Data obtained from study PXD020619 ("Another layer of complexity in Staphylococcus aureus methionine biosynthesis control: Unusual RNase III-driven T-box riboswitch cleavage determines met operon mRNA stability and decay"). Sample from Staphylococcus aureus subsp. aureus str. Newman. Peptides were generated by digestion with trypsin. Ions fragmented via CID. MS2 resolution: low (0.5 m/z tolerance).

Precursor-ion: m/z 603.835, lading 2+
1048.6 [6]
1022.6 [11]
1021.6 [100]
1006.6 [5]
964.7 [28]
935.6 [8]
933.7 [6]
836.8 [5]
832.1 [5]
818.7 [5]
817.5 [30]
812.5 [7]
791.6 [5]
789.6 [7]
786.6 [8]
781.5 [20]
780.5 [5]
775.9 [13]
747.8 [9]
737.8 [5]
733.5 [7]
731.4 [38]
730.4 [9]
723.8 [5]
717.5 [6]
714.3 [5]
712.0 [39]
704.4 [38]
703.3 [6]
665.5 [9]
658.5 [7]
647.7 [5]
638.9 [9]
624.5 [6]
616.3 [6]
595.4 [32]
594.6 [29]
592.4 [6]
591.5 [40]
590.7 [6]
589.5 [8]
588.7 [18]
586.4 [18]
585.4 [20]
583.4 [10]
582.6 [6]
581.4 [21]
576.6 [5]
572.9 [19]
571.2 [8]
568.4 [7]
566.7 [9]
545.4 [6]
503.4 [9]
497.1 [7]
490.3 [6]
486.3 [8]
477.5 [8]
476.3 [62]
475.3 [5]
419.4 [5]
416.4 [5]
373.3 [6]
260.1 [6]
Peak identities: y3+ +FPR = 419.4 | y4+ +G = 476.3 | y5+ +D = 591.5 | y6+ +L = 704.4 | y7+ +L = 817.5 | y8+ +F = 964.7 | y9+ +G = 1021.6 | b4+ = 503.4 | b5+ +L = 616.3 | b6+ +D = 731.4 | b8+ +GF = 935.6 | b3-NH3+ = 373.3 | b4-NH3+ = 486.3 | a4+ = 475.3 | y4+ iso1 = 477.5 | y5+ iso1 = 592.4 | y9+ iso1 = 1022.6
Top candidate: (+57.02)-KGFLLDGFPR (fair, 80%); else K(+57.02)GFLLDGFPR (speculative, 10%)
Same sequence; the site is what is uncertain.
Source protein: Adenylate kinase (adk, P65201) | Residues: 79-88 | Species: Staphylococcus aureus | Observed mass: 1205.655 Da